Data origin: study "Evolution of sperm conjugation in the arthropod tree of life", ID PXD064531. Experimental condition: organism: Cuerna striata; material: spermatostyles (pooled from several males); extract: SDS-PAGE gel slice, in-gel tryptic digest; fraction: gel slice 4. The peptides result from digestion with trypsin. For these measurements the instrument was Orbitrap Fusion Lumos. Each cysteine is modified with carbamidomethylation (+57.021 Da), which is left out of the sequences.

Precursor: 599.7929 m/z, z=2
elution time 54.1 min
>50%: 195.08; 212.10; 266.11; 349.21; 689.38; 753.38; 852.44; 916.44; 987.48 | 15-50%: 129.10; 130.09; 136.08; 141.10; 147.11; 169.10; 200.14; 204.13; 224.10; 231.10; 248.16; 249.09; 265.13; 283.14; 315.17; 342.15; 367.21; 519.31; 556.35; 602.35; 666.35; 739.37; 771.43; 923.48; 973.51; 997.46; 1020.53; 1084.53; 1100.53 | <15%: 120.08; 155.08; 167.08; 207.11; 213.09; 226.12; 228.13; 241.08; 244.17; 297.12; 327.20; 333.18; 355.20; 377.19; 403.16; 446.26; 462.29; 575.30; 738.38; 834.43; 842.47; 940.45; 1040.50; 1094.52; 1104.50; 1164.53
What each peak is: 147.11 [y(1)] | 248.16 [y(2)] | 349.21 [y(3)] | 462.29 [y(4)] | 519.31 [y(5)] | 666.35 [y(6)] | 753.38 [y(7)] | 916.44 [y(8)] | 987.48 [y(9)] | 1084.53 [y(10)] | 212.10 [b(2)] | 283.14 [b(3)] | 129.10 [y(1)-H2O] | 130.09 [y(1)-NH3] | 602.35 [y(6)-CH4SO] | 689.38 [y(7)-CH4SO] | 852.44 [y(8)-CH4SO] | 923.48 [y(9)-CH4SO] | 1020.53 [y(10)-CH4SO] | 195.08 [b(2)-NH3] | 265.13 [b(3)-H2O] | 266.11 [b(3)-NH3] | 141.10 [int(PA-CO)] | 169.10 [int(PA)] | 136.08 [Y immonium]
Peptide candidates:
  NPAYSM[+15.9949]GITTK, probability 99%
Formula: C51H83N13O18S
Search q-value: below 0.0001
Protein: Uncharacterized protein (g.15500, A0A1B6F098)
Order not fixed by the main ion series: none